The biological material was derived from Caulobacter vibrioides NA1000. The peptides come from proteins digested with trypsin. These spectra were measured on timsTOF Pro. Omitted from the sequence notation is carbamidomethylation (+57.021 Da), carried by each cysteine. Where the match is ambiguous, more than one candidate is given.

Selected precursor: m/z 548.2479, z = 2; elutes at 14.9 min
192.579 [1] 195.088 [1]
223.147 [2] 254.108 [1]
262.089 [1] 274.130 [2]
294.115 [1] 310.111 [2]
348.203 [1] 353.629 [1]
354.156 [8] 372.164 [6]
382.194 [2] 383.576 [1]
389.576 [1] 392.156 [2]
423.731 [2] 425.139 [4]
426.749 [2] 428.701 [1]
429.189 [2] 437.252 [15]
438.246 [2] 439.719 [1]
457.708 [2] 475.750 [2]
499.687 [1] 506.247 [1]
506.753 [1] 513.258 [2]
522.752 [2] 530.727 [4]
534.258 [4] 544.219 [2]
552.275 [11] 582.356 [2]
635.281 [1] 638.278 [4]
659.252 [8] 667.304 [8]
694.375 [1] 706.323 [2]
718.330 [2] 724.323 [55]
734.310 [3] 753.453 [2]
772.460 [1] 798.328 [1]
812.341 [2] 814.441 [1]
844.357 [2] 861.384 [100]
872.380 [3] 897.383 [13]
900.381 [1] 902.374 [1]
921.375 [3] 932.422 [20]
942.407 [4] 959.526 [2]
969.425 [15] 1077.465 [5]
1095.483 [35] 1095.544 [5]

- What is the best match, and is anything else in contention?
  1) YAHGDDYVR, almost certain

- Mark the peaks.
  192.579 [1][unknown] 195.088 [1][int. HG]
223.147 [2][unknown] 254.108 [1][unknown]
262.089 [1][unknown] 274.130 [2][unknown]
294.115 [1][unknown] 310.111 [2][unknown]
348.203 [1][unknown] 353.629 [1][unknown]
354.156 [8][b3-H2O] 372.164 [6][b3]
382.194 [2][unknown] 383.576 [1][unknown]
389.576 [1][unknown] 392.156 [2][unknown]
423.731 [2][unknown] 425.139 [4][int. HGDD]
426.749 [2][unknown] 428.701 [1][unknown]
429.189 [2][b4] 437.252 [15][y3]
438.246 [2][unknown] 439.719 [1][unknown]
457.708 [2][y8-H2O++] 475.750 [2][unknown]
499.687 [1][unknown] 506.247 [1][unknown]
506.753 [1][unknown] 513.258 [2][unknown]
522.752 [2][unknown] 530.727 [4][unknown]
534.258 [4][y4-H2O] 544.219 [2][b5]
552.275 [11][y4] 582.356 [2][unknown]
635.281 [1][unknown] 638.278 [4][unknown]
659.252 [8][b6] 667.304 [8][y5]
694.375 [1][unknown] 706.323 [2][y6-H2O]
718.330 [2][unknown] 724.323 [55][y6]
734.310 [3][unknown] 753.453 [2][unknown]
772.460 [1][unknown] 798.328 [1][unknown]
812.341 [2][unknown] 814.441 [1][unknown]
844.357 [2][y7-NH3] 861.384 [100][y7]
872.380 [3][unknown] 897.383 [13][unknown]
900.381 [1][unknown] 902.374 [1][unknown]
921.375 [3][b8] 932.422 [20][y8]
942.407 [4][unknown] 959.526 [2][unknown]
969.425 [15][unknown] 1077.465 [5][unknown]
1095.483 [35][parent] 1095.544 [5][unknown]

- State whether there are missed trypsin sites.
  It has none.

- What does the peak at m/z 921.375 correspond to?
  m/z 921.375, ion b8, the first 8 residues (YAHGDDYV), charge 1+.

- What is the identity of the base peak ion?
  That's y7 at m/z 861.384, in other words the last 7 residues (HGDDYVR), charge 1+.

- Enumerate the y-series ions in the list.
  y3, y4, y5, y6, y7 and y8.